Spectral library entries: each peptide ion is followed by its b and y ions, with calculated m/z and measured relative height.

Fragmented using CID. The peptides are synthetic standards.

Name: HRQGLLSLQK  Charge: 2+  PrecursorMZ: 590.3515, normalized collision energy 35
275.171	9	y2
294.167	15	b2
296.669	2	b5(2+)
353.211	7	b6(2+)
388.255	17	y3
396.727	21	b7(2+)
422.226	5	b3
443.771	4	y8(2+)
453.269	34	b8(2+)
475.287	29	y4
479.247	4	b4
517.299	100	b9(2+)
521.822	18	y9(2+)
701.456	3	y6
705.415	42	b6
758.477	7	y7
792.448	12	b7
886.536	10	y8
905.532	50	b8
1033.590	26	b9
1042.637	2	y9

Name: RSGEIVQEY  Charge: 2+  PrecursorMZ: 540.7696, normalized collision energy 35
182.081	32	y1
311.124	30	y2
321.682	4	b6(2+)
385.711	8	b7(2+)
430.204	33	b4
439.182	43	y3
450.233	96	b8(2+)
543.289	1	b5
642.357	99	b6
651.335	4	y5
770.416	100	b7
899.458	69	b8

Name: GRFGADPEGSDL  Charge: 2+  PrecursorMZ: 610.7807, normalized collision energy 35
214.130	3	b2
247.129	14	y2
334.161	3	y3
361.198	2	b3
391.182	10	y4
415.693	2	b8(2+)
418.220	2	b4
444.204	7	b9(2+)
487.720	16	b10(2+)
489.257	20	b5
520.225	2	y5
545.233	100	b11(2+)
604.284	68	b6
617.278	27	y6
701.337	3	b7
732.305	14	y7
830.379	36	b8
860.363	2	y9
887.401	12	b9
974.433	29	b10
1007.432	7	y10
1089.460	7	b11

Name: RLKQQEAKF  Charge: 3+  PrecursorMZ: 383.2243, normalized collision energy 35
166.086	26	y1
199.647	4	b3(2+)
263.677	2	b4(2+)
270.192	5	b2
294.181	2	y2
311.663	1	y5(2+)
327.706	4	b5(2+)
365.218	11	y3
375.693	4	y6(2+)
392.227	4	b6(2+)
398.287	15	b3
427.746	10	b7(2+)
439.740	1	y7(2+)
491.793	100	b8(2+)
494.261	5	y4
496.282	2	y8(2+)
526.346	2	b4
622.320	2	y5
783.447	2	b6
854.484	6	b7

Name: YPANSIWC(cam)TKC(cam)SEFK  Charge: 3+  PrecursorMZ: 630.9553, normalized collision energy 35
261.123	5	b2
294.181	17	y2
332.160	7	b3
399.694	1	y6(2+)
446.203	3	b4
450.218	1	y7(2+)
510.256	3	y4
530.234	5	y8(2+)
533.235	1	b5
611.290	5	b10(2+)
623.273	13	y9(2+)
646.320	3	b6
670.286	7	y5
679.815	9	y10(2+)
691.305	3	b11(2+)
723.331	17	y11(2+)
780.353	41	y12(2+)
798.381	5	y6
799.342	14	b13(2+)
815.871	100	y13(2+)
832.399	5	b7
864.398	51	y14(2+)
872.877	4	b14(2+)
899.429	5	y7
1059.460	4	y8
1245.539	3	y9

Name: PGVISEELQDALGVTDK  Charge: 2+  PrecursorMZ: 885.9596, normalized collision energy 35
254.150	7	b3
262.140	6	y2
363.187	57	y3
367.234	22	b4
409.716	3	y8(2+)
454.266	11	b5
462.256	9	y4
519.277	76	y5
583.309	16	b6
594.809	5	y11(2+)
632.361	43	y6
659.330	4	y12(2+)
702.846	8	y13(2+)
703.398	66	y7
712.351	39	b7
759.388	6	y14(2+)
808.923	9	y15(2+)
818.425	68	y8
825.435	41	b8
837.433	4	y16(2+)
946.484	66	y9
953.494	30	b9
1059.568	77	y10
1068.521	63	b10
1139.558	31	b11
1188.611	68	y11
1252.642	50	b12
1309.663	11	b13
1317.653	43	y12
1404.685	100	y13
1408.732	50	b14
1509.780	8	b15
1517.769	23	y14
1616.838	1	y15
1624.807	10	b16
1673.859	2	y16

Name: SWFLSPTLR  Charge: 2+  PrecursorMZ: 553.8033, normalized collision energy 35
175.119	5	y1
274.119	39	b2
287.171	14	y5(2+)
288.203	19	y2
343.713	9	y6(2+)
389.251	14	y3
417.248	26	y7(2+)
421.187	37	b3
486.303	58	y4
510.287	19	y8(2+)
534.271	61	b4
573.336	100	y5
621.303	30	b5
686.420	33	y6
718.356	16	b6
819.404	42	b7
833.488	75	y7
932.488	7	b8

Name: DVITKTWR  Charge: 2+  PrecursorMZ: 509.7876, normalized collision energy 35
175.119	6	y1
215.103	28	b2
295.674	3	y4(2+)
328.187	9	b3
346.198	11	y5(2+)
361.198	9	y2
402.740	100	y6(2+)
422.732	1	b7(2+)
429.234	11	b4
452.274	46	y7(2+)
462.246	38	y3
557.329	1	b5
590.341	31	y4
658.377	4	b6
691.389	78	y5
804.473	32	y6